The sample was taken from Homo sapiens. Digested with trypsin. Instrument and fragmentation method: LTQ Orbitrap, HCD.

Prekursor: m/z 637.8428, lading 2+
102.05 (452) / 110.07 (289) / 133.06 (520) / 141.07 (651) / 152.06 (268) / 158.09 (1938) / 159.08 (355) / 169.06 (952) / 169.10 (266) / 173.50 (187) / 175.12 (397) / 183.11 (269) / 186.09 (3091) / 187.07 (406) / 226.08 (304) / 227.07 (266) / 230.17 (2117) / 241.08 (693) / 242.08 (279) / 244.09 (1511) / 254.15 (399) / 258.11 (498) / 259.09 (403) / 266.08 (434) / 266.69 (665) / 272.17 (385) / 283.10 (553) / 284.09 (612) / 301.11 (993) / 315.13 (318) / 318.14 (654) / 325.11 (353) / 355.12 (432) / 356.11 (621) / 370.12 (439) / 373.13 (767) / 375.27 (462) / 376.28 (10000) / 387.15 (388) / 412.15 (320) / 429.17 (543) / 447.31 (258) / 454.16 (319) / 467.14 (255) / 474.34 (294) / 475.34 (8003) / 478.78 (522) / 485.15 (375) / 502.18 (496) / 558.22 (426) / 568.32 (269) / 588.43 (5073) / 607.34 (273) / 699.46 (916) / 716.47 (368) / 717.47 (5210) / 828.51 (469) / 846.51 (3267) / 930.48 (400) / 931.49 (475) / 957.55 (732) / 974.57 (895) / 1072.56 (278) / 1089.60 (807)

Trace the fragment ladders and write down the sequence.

Taking the precursor at m/z 637.8428 with its charge of 2+, we get a neutral mass of 1273.671 Da.

y series, read from the C-terminus, starting from water plus a proton (19.018):
y1 376.28: +357.26 = K(+229.16)
y2 475.34: +99.06 = V
y3 588.43: +113.09 = L/I
y4 717.47: +129.04 = E
y5 846.51: +129.04 = E
y6 974.57: +128.06 = Q
y7 1089.60: +115.03 = D
MH+ minus the last y ion: 185.08 = a gap that fits A + N, or G + Q (order open)

With a proton (1.007) as the starting point, the b ladder from the N-terminus reads:
b2 186.09: +185.08 = a gap that fits A + N, or G + Q (order open)
b3 301.11: +115.02 = D
b4 429.17: +128.06 = Q
b5 558.22: +129.05 = E

Result: [185.08]DQEELVK(+229.16), incomplete where a mass is shown. I and L are not distinguished.

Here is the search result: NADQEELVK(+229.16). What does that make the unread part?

185.08 Da is NA, whose residues add up to 185.080.
Its calculated mass is 1273.672 Da, and the precursor gives 1273.671.

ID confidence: very strong, 99%
Fragment assignments: 376.28 y1, 475.34 y2, 588.43 y3, 717.47 y4, 846.51 y5, 974.57 y6, 1089.60 y7, 186.09 b2, 301.11 b3, 429.17 b4, 558.22 b5, 699.46 y4-H2O, 828.51 y5-H2O, 957.55 y6-NH3, 478.78 y6-H2O(2+), 1072.56 y7-NH3, 169.06 b2-NH3, 283.10 b3-H2O, 284.09 b3-NH3, 412.15 b4-NH3, 158.09 a2, 159.08 int. AD-CO, 187.07 int. AD, 241.08 int. EE-H2O, 244.09 int. DQ, 258.11 int. QE, 259.09 int. EE, 315.13 int. ADQ, 355.12 int. DQE-H2O, 373.13 int. DQE, 387.15 int. QEE, 502.18 int. DQEE, 102.05 imm. E, 230.17 tag ion